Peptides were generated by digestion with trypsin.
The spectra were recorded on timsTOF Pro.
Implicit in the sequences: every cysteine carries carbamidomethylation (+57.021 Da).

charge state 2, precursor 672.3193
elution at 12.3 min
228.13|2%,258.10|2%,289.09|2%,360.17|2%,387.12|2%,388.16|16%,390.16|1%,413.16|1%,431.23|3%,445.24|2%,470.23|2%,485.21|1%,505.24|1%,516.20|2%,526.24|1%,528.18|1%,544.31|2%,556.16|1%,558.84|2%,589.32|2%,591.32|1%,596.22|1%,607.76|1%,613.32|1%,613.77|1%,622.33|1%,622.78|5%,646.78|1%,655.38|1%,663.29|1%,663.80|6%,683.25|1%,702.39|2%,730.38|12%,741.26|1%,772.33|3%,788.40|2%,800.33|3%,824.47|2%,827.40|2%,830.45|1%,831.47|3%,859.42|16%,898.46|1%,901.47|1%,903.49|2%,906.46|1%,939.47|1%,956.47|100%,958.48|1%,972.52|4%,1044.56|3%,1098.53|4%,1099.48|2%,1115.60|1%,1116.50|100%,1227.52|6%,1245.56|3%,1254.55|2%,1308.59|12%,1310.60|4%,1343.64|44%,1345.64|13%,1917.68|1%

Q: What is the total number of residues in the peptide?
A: Residues: 11.

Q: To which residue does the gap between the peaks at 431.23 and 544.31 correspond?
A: Gap 113.08: leucine or isoleucine (L/I), residue mass 113.08.

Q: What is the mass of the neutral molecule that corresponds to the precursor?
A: First m/z − 1.00728, then × 2: 1342.624 Da.

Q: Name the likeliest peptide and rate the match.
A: VQCPEGELQQR (prob. 0.99)

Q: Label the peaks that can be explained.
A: 431.23 [y3], 544.31 [y4], 730.38 [y6], 859.42 [y7], 956.47 [y8], 1116.50 [y9], 622.78 [y10^2], 228.13 [b2], 388.16 [b3], 485.21 [b4], 470.23 [y8-NH3^2], 1099.48 [y9-NH3], 1227.52 [y10-NH3], 613.77 [y10-H2O^2], 360.17 [a3], 663.80 [parent-NH3^2], 1343.64 [parent], 289.09 [internal-QC], 413.16 [internal-PEGE], 526.24 [internal-PEGEL]